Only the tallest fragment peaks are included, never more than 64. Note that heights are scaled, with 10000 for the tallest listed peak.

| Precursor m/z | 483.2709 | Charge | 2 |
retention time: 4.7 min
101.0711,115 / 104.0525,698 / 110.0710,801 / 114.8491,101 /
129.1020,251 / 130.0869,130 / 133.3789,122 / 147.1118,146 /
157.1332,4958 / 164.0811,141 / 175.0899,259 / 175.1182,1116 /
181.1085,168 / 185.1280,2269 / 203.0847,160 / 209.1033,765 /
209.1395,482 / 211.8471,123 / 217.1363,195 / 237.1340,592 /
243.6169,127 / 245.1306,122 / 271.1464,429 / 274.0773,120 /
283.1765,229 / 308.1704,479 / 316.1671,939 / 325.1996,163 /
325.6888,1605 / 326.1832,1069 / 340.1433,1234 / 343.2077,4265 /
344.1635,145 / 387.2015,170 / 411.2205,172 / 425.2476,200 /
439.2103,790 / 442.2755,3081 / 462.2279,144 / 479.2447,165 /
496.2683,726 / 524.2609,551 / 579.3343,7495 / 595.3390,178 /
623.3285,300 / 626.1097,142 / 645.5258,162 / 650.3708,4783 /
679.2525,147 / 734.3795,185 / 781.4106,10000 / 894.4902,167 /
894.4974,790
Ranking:
#1 AIMAHVPAR | 99%
Elemental formula: C42H72N14O10S
Monoisotopic mass: 964.5277 Da
Bonds covered: 7 of 8
Measured neutral mass: 964.527 Da
Marked peaks: 175.1182 y1; 343.2077 y3; 442.2755 y4; 579.3343 y5; 650.3708 y6; 325.6888 y6++; 781.4106 y7; 894.4974 y8; 185.1280 b2; 316.1671 b3; 387.2015 b4; 524.2609 b5; 623.3285 b6; 325.1996 y3-H2O; 326.1832 y3-NH3; 425.2476 y4-NH3; 157.1332 a2; 496.2683 a5; 595.3390 a6; 175.0899 internal MA-CO; 181.1085 internal AH-CO; 203.0847 internal MA; 209.1033 internal AH; 209.1395 internal HV-CO; 217.1363 internal IM-CO; 237.1340 internal HV; 245.1306 internal IM; 308.1704 internal AHV; 340.1433 internal MAH; 439.2103 internal MAHV; 104.0525 imm M; 110.0710 imm H

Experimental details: enzyme=trypsin. For these measurements the instrument was Orbitrap Fusion Lumos.